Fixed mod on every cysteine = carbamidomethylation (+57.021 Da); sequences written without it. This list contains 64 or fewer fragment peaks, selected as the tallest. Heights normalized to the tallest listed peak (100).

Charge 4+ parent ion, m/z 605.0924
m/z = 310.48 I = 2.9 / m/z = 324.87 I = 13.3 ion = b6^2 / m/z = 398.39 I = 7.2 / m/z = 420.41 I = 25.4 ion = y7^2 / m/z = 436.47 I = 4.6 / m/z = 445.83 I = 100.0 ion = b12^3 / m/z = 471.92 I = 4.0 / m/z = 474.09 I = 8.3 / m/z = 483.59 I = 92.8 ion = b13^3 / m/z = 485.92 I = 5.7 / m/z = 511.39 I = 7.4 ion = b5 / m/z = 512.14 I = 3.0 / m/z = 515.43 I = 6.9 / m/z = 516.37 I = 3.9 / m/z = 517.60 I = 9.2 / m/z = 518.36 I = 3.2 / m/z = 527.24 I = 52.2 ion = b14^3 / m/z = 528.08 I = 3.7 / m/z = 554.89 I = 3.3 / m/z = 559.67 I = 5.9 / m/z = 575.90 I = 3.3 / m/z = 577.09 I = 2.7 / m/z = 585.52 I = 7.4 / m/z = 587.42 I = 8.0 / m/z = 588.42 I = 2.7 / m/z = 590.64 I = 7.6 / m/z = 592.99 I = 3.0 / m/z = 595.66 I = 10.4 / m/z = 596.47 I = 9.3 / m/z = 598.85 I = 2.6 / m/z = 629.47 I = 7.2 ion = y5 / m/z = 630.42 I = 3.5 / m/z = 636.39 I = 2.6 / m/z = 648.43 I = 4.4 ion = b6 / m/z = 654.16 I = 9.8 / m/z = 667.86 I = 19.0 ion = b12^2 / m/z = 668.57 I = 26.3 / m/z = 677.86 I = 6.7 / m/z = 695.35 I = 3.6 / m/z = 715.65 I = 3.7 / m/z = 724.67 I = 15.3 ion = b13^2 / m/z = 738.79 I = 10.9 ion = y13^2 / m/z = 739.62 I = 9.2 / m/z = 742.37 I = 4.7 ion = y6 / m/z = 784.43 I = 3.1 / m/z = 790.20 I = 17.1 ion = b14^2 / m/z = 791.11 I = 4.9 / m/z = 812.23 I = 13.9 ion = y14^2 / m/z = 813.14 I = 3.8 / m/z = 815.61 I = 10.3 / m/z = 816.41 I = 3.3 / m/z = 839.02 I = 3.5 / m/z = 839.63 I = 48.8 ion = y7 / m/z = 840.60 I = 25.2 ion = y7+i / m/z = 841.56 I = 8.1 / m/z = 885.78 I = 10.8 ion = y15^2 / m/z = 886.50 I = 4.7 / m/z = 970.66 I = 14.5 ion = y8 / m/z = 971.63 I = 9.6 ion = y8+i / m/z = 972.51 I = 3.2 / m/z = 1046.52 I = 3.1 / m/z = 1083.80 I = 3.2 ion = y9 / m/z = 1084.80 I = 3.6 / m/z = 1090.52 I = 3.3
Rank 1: RLLGAHFFSPAHIMPLLEIVR, probability 0.99
PTMs: none
Chemical formula: C114H181N31O25S
Matched intensity: 67%
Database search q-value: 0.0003
Protein match: Uncharacterized protein (CHLRE_16g695050v5, A0A2K3CS97)
Organism: Chlamydomonas reinhardtii
Observed mass: 2416.340 Da

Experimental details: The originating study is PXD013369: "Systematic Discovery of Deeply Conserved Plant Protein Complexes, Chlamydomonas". Derived from Chlamydomonas reinhardtii. Sample details: run type: fraction series; strain: UTEX 2337 (cell wall-less); material: whole cells; extract: nuclear extract (CelLytic PN kit); method: size exclusion fractionation (BioSep-SEC-s4000), Orbitrap Fusion; fraction: 34. The enzyme used for digestion was trypsin. Expect fragment mass errors of up to 0.5 m/z.